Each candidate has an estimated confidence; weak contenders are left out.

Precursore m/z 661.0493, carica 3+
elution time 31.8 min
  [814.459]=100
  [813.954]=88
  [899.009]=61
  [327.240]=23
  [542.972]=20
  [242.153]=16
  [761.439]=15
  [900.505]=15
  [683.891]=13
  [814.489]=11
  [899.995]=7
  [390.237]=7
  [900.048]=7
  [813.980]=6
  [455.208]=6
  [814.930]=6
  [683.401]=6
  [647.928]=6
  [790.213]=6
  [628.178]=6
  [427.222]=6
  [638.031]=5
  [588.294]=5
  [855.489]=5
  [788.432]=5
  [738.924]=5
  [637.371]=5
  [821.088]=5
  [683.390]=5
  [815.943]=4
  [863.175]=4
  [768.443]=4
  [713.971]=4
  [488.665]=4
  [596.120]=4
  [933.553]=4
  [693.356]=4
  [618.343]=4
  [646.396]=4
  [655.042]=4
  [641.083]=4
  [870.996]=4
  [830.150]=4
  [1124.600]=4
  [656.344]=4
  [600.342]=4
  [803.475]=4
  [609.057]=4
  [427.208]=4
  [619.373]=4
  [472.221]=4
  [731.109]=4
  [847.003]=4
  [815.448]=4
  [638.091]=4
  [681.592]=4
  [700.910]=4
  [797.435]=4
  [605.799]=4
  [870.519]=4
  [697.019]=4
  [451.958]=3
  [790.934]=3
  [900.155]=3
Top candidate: AIGLPEDLIQKGKDIKGVS (confidence 0.90)
Mods: none | Calculated monoisotopic mass: 1980.1255 Da | Mass error: +0.3 ppm | Protein: Fatty acid-binding protein, liver (Fabp1, P12710) | Residues the ladder does not order: P5-E6, D7-K11, G12-K13, D14-I15, K16-S19
Identified fragments:
814.459 y15++ isotope
813.954 y15++
899.009 y17++
242.153 b3+
390.237 y4+
637.371 y18+++
618.343 y6+
655.042 precursor-H2O+++
600.342 y6-H2O+
803.475 y8+
700.910 y13++

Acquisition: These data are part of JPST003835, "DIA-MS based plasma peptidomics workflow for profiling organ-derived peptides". The sample was sourced from Mus musculus. Experimental condition: material: liver; extract: endogenous peptide extract. No protease step here; the peptides were measured undigested. Mass spectrometer used: timsTOF HT.